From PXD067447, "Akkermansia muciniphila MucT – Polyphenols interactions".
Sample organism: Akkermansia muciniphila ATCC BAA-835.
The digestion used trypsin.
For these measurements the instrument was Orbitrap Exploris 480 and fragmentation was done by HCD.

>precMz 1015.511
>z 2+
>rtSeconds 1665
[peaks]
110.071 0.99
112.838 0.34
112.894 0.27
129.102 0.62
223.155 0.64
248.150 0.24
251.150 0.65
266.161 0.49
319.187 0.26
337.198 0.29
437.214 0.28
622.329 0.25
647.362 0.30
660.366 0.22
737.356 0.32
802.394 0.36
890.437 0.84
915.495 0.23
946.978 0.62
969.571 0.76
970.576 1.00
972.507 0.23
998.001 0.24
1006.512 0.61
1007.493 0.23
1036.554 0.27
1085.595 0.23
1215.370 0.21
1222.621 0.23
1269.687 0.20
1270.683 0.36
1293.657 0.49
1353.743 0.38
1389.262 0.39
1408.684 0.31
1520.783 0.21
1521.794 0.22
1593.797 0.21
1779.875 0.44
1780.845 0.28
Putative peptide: HIGEGKDAGEFLEKWTRG
How sure: 90%
Mods: none
Calculated monoisotopic mass: 2029.0017 Da
Backbone bonds with an ion: 8 of 17
Protein: Tryptophan synthase alpha chain (trpA, B2ULH0)
Taxon: Akkermansia muciniphila
Observed mass: 2029.007 Da
Residues whose order the peaks leave open: G3-E4, G5-K6, G9-E10, F11-E13, K14-G18
Marked peaks:
110.071,immonium H
890.437,y16^2+
251.150,b2
223.155,a2
946.978,y17^2+
1293.657,y11
1779.875,y16
737.356,b7
1408.684,y12
647.362,y5
437.214,b4
1036.554,y8
622.329,b6
1222.621,y10
1593.797,y14